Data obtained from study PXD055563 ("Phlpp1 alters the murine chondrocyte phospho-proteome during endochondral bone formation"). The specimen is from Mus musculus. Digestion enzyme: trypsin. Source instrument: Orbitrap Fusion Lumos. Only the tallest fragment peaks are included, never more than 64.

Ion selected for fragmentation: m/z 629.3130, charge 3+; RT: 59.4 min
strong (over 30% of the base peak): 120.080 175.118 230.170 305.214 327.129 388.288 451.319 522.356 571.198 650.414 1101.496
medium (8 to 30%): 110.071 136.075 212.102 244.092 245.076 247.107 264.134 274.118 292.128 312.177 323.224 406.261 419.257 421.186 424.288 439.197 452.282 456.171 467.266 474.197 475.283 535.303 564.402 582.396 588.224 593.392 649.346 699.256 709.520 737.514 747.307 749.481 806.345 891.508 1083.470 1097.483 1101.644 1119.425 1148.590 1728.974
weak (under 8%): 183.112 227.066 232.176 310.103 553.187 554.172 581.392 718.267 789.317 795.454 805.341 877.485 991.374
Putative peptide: QYFPNDEDQVGAAK[+304.2071]
ID confidence: confident, 99%
PTMs: a TMTpro tag on K14
Chemical formula: C77[13C]7H125N19[15N]2O28
Calculated monoisotopic mass: 1884.9178 Da
Precursor mass error: -0.4 ppm
Intensity explained: 47%
Bond coverage: 7 of 13
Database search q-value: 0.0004
Source protein: Prolyl 4-hydroxylase subunit alpha-1 (P4ha1, Q60715)
Protein positions: 119-132
Taxon: Mus musculus
Precursor neutral mass: 1884.917 Da
Residues the ladder does not order: Q1-Y2, P4-Q9
Fragment ions:
ion	m/z
y1+ +K[+304.2071]	451.319
y2+ +A	522.356
y3+ +A	593.392
y4+ +G	650.414
y5+ +V	749.481
b2+ +QY	292.128
b3+ +F	439.197
b2-H2O+	274.118
b3-H2O+	421.186
b6-H2O+	747.307
b8-H2O+	991.374
b9-H2O+	1119.425
a2+	264.134
int. PND	327.129
int. PNDE	456.171
int. FPND	474.197
int. PNDED	571.198
int. PNDEDQ	699.256
immonium F	120.080
immonium Y	136.075
cleaved tag	305.214